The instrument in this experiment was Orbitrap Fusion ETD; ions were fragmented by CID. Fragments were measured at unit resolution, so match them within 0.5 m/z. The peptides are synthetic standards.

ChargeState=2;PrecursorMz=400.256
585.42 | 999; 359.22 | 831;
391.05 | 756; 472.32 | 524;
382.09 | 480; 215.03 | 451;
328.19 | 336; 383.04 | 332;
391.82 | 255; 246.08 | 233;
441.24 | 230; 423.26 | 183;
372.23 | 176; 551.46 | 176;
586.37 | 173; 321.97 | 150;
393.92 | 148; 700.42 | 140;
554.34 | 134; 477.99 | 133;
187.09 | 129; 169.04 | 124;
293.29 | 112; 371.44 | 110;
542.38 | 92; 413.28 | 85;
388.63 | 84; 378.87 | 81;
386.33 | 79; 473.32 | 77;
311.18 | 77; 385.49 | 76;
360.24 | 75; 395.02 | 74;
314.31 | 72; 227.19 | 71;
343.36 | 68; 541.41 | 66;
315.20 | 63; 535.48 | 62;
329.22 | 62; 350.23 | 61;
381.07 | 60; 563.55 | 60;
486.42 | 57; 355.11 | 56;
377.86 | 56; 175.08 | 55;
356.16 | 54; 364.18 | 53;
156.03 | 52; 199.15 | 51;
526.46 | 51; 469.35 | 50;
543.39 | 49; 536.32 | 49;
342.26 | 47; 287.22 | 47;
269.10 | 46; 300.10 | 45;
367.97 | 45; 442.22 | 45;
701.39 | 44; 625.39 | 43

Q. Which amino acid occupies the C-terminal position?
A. Arginine (R).

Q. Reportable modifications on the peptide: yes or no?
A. No, none to report.

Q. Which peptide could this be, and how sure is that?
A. VDLLLAR
Confidence: secure, 99%

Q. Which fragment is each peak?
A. 585.42 y5 | 359.22 y3 | 391.05 prec-H2O(2+) | 472.32 y4 | 215.03 b2 | 328.19 b3 | 246.08 y2 | 441.24 b4 | 423.26 b4-H2O | 586.37 y5 isotope | 700.42 y6 | 554.34 b5 | 187.09 a2 | 293.29 y5(2+) | 413.28 a4 | 473.32 y4 isotope | 360.24 y3 isotope | 175.08 y1 | 300.10 a3 | 442.22 b4 isotope | 701.39 y6 isotope | 625.39 b6

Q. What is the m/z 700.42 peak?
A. The ion at m/z 700.42 is y6, corresponding to the last 6 residues (DLLLAR), charge 1+.

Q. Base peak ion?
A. The peak at m/z 585.42 comes from y5, that is, the last 5 residues (LLLAR), charge 1+.